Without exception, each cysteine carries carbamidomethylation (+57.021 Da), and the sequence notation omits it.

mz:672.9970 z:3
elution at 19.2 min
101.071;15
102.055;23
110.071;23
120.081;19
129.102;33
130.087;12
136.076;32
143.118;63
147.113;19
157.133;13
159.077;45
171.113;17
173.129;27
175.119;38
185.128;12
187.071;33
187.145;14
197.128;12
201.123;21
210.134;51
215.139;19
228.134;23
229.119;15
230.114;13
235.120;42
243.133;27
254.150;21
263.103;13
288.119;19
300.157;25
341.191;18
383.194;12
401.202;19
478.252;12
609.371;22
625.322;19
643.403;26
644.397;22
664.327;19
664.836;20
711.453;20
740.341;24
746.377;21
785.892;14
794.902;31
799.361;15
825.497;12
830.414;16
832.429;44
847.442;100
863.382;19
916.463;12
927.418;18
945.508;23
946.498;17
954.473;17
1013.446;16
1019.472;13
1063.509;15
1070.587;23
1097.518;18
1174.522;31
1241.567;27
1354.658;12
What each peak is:
mz,ion
147.113,y1 +K
341.191,y3 +HG
478.252,y4 +H
625.322,y5 +F
740.341,y6 +D
954.473,y8 +TL
1241.567,y11 +SAE
1354.658,y12 +I
746.377,y13 2+ +H
794.902,y14 2+ +P
187.071,b2 +DA
300.157,b3 +L
1063.509,b10
129.102,y1-H2O
130.087,y1-NH3
785.892,y14-H2O 2+
916.463,b9-H2O
159.077,a2
102.055,imm E
110.071,imm H
120.081,imm F
Proposed peptides:
* DALEPHISAETLDFHHGK: confident
Modified residues: none | Formula: C89H133N25O29 | Theoretical neutral mass: 2015.9701 Da | Precursor error: -0.5 ppm | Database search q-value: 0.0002 | Neutral mass: 2015.969 Da
Probably mixed in: TGELLSQINAGSR (2+, m/z 673.36): y1 175.119, b3 288.119, b4 401.202, y8 832.429, y9 945.508

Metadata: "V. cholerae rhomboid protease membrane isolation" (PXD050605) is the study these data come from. The sample under study is from Vibrio cholerae O1 biovar El Tor str. N16961. Recorded for this sample: strain: N16961; material: membrane fraction; fraction: gel band 10. The protein sample was treated with trypsin for digestion. What were the spectra measured on? Orbitrap Fusion Lumos.